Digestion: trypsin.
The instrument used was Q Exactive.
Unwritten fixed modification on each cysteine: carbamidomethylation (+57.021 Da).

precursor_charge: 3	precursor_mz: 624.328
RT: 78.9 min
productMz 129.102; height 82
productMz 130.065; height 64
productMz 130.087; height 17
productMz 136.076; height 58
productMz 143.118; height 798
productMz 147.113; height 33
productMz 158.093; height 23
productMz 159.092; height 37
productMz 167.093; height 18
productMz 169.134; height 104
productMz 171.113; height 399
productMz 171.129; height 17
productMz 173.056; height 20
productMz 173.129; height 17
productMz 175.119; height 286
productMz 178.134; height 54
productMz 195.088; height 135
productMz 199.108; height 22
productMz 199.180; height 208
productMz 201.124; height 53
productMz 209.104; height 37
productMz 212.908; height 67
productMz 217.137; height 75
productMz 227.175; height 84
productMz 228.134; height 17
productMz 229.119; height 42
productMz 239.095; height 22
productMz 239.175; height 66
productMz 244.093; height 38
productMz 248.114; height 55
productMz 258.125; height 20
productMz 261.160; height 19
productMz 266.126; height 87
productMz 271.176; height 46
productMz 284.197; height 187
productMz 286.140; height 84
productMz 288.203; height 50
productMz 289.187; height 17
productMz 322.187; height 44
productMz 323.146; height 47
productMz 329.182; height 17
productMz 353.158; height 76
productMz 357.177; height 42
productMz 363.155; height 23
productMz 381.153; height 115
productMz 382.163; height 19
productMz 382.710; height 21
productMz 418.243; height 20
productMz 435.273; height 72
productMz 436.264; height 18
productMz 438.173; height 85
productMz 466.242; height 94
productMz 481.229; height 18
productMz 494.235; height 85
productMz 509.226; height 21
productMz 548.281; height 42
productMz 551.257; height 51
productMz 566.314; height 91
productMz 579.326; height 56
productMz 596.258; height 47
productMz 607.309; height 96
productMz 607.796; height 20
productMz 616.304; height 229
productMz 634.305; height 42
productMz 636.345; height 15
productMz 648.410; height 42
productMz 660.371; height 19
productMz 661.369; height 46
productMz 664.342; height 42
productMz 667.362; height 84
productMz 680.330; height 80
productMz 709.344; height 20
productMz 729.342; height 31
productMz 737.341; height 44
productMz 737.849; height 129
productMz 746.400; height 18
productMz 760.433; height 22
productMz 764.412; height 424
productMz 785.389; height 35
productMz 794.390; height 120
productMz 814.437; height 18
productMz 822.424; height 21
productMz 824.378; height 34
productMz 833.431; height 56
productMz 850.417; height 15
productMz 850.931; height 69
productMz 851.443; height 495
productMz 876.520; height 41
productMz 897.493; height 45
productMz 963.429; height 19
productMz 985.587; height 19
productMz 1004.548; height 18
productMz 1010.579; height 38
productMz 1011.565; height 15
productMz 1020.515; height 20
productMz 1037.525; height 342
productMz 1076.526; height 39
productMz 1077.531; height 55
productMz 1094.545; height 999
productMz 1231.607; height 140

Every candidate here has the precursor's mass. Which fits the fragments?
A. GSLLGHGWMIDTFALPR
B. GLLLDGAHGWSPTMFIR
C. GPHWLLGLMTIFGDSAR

Best fit: B
b and y ions with a match: 1 for A, 18 for B and 1 for C.

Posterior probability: 0.99
Peak assignments: 143.118 -> a2+; 158.093 -> y1-NH3+; 159.092 -> W immonium; 167.093 -> internal HG-CO; 171.113 -> b2+; 173.056 -> internal DG; 175.119 -> y1+; 195.088 -> internal HG; 199.108 -> internal PT; 199.180 -> internal LL-CO; 201.124 -> internal LD-CO; 209.104 -> internal AH; 227.175 -> internal LL; 229.119 -> internal LD; 244.093 -> internal DGA; 261.160 -> internal FI; 266.126 -> internal GAH; 271.176 -> y2-NH3+; 284.197 -> b3+; 286.140 -> internal LDG; 288.203 -> y2+; 323.146 -> internal GAHG; 357.177 -> internal LDGA; 381.153 -> internal DGAH; 382.710 -> y6++; 418.243 -> y3-NH3+; 435.273 -> y3+; 566.314 -> y4+; 607.796 -> y10-NH3++; 616.304 -> y10++; 667.362 -> y5+; 680.330 -> y12++; 729.342 -> y13-NH3++; 737.849 -> y13++; 746.400 -> y6-H2O+; 764.412 -> y6+; 785.389 -> y14-H2O++; 794.390 -> y14++; 833.431 -> y7-H2O+; 850.931 -> y15++; 851.443 -> y7+; 1037.525 -> y8+; 1076.526 -> y9-H2O+; 1094.545 -> y9+; 1231.607 -> y10+